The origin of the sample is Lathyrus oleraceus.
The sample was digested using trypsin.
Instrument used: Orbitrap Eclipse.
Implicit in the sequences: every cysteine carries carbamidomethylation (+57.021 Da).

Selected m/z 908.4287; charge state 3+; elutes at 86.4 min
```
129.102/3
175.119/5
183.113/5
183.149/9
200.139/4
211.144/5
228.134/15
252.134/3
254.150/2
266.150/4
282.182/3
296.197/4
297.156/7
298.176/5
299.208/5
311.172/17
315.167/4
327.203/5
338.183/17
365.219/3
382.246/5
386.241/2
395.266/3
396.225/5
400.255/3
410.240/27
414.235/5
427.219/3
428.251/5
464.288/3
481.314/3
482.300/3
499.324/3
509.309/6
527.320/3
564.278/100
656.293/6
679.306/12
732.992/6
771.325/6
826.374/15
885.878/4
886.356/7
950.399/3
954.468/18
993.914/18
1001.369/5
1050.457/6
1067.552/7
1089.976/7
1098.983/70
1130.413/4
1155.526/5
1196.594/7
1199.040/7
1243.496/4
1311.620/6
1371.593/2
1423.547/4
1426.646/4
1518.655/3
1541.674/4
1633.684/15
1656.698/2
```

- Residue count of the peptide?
  Peptide length = 24 residues.

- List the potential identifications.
  1. AGVVSLPLSENDDDDEIKFDPEYR: 99%

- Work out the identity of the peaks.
  y1 (175.119); y2 (338.183); y4 (564.278); y5 (679.306); y6 (826.374); y7 (954.468); y9 (1196.594); y10 (1311.620); y11 (1426.646); y12 (1541.674); y14^2+ (885.878); y15^2+ (950.399); y16^2+ (993.914); y17^2+ (1050.457); y18^2+ (1098.983); y19^2+ (1155.526); y20^2+ (1199.040); b3 (228.134); b4 (327.203); b5 (414.235); b6 (527.320); y18-H2O^2+ (1089.976); b5-H2O (396.225); b6-H2O (509.309); a3 (200.139); a4 (299.208); a5 (386.241); a6 (499.324); LP-CO internal (183.149); LP internal (211.144); SLP internal (298.176); PLSE internal (427.219); PLSEND internal (656.293)

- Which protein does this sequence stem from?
  Cytochrome P450 monooxygenase 28 (KIW84_010534, A0A9D4YPN0, Pisum sativum), residues 181 to 204.

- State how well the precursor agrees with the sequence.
  Calculated m/z: 908.4276; error: +1.2 ppm.

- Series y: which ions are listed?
  y1, y2, y4, y5, y6, y7, y9, y10, y11, y12, y14, y15, y16, y17, y18, y19 and y20.